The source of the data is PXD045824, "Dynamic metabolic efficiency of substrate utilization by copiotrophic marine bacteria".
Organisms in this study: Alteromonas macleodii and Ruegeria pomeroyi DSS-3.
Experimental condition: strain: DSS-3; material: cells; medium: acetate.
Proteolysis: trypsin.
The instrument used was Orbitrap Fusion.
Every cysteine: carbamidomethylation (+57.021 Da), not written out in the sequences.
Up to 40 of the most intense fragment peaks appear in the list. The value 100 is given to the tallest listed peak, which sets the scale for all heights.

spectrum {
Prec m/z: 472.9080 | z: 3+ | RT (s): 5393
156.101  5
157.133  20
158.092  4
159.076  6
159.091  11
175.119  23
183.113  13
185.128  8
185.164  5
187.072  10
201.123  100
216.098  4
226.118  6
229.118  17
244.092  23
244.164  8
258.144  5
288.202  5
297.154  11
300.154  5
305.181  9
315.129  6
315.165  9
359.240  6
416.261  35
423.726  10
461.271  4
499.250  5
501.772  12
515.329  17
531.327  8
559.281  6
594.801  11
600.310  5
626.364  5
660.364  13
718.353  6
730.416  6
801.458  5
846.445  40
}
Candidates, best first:
1. DLADGVWERVEK, firm, 99%
Formula: C62H97N17O21; Theoretical neutral mass: 1415.7045 Da; Precursor error: -1.6 ppm; Share of listed intensity explained: 54%; Bond coverage: 6 of 11; Order taken from the database: D1-L2, G5-V6, R9-K12
What each peak is:
| m/z | ion |
|---|---|
| 159.076 | AD-CO internal |
| 159.091 | imm(W) |
| 187.072 | AD internal |
| 201.123 | a2 |
| 229.118 | b2 |
| 244.092 | ADG internal |
| 258.144 | y2-H2O |
| 300.154 | b3 |
| 423.726 | y6++ |
| 501.772 | y8++ |
| 531.327 | y4 |
| 559.281 | y9++ |
| 594.801 | y10++ |
| 660.364 | y5 |
| 846.445 | y6 |
Probable second peptide in the scan: AIQDALASQVGAIR, charge 3, m/z 471.60; its peaks: y1 175.119, b2 185.128, y2 288.202, y3 359.240, y4 416.261, b5 499.250, y5 515.329, y7 730.416, y8 801.458